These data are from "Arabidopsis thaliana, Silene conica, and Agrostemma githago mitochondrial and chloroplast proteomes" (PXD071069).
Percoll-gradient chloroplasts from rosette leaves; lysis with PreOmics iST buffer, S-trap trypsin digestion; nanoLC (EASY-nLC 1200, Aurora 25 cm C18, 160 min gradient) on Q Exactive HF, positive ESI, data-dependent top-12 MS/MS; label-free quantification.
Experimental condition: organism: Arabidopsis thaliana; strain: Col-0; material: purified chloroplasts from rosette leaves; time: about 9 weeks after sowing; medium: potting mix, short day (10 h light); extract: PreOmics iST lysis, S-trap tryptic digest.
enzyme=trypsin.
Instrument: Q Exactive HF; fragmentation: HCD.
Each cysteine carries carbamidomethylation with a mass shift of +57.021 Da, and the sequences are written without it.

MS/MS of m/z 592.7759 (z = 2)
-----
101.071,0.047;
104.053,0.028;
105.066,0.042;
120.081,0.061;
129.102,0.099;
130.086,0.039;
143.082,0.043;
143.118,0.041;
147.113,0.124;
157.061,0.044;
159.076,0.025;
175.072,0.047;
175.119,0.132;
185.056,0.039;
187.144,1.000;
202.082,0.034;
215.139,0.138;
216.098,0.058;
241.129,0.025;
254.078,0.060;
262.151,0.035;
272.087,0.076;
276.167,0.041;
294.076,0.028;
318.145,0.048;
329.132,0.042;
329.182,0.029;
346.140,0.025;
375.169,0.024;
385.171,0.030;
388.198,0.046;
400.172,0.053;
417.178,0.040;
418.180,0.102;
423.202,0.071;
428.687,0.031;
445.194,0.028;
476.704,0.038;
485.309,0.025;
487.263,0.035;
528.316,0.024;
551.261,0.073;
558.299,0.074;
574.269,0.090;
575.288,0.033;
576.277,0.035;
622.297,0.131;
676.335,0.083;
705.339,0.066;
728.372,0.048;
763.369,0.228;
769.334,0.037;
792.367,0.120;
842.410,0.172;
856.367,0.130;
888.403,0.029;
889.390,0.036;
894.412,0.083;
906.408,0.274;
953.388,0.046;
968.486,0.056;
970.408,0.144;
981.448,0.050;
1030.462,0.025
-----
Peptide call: TINSM(+15.99)AQM(+15.99)TR (0.99)
Modified residues: oxidation on M5 and oxidation on M8 | Molecular formula: C45H81N15O18S2 | Calculated monoisotopic mass: 1183.5325 Da | Cleavages seen: 8 of 9 | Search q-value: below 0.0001 | Observed mass: 1183.537 Da
Fragment annotation:
y1	175.119
y2	276.167
y3	423.202
y4	551.261
y5	622.297
y6	769.334
y6 2+	385.171
y7	856.367
y7 2+	428.687
y8	970.408
b2	215.139
b3	329.182
y4-CH4SO	487.263
y5-CH4SO	558.299
y6-CH4SO	705.339
y7-CH4SO	792.367
y8-CH4SO	906.408
y8-NH3	953.388
y8-H2O 2+	476.704
a2	187.144
int NS	202.082
imm. Q	101.071
imm. M	104.053